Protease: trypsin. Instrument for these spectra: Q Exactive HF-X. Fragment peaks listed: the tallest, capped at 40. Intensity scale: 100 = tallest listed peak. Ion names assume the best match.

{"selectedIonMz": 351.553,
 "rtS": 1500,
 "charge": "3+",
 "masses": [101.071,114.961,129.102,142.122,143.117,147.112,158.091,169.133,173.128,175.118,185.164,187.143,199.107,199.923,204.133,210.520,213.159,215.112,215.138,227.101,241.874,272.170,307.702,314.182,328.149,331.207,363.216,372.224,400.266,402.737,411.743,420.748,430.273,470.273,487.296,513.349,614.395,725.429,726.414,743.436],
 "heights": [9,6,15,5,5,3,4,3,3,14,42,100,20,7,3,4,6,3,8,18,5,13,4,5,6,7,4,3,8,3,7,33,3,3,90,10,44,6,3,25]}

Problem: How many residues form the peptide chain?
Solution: Its length is 9 residues.

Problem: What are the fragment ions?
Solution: int(TL-CO) = 187.143; y5 = 614.395; a2 = 185.164; y7^2 = 420.748; y6 = 743.436; int(PE-CO) = 199.107; int(PE) = 227.101; y1 = 175.118; y2 = 272.170; y4 = 513.349; y3 = 400.266; int(TL) = 215.138; y7-H2O^2 = 411.743; b2 = 213.159; int(PET) = 328.149; y6-H2O = 725.429; y1-NH3 = 158.091; y6-H2O^2 = 363.216; y5^2 = 307.702; y6-NH3 = 726.414; y6^2 = 372.224

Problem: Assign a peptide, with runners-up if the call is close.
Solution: IVPETLKPR
Match probability: 99%

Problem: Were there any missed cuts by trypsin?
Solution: No, none.

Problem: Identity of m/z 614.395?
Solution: The peak at m/z 614.395 is the ion y5, which here means the last 5 residues (TLKPR), charge 1+.

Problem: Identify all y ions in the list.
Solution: y1, y2, y3, y4, y5, y6 and y7.

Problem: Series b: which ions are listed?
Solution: b2.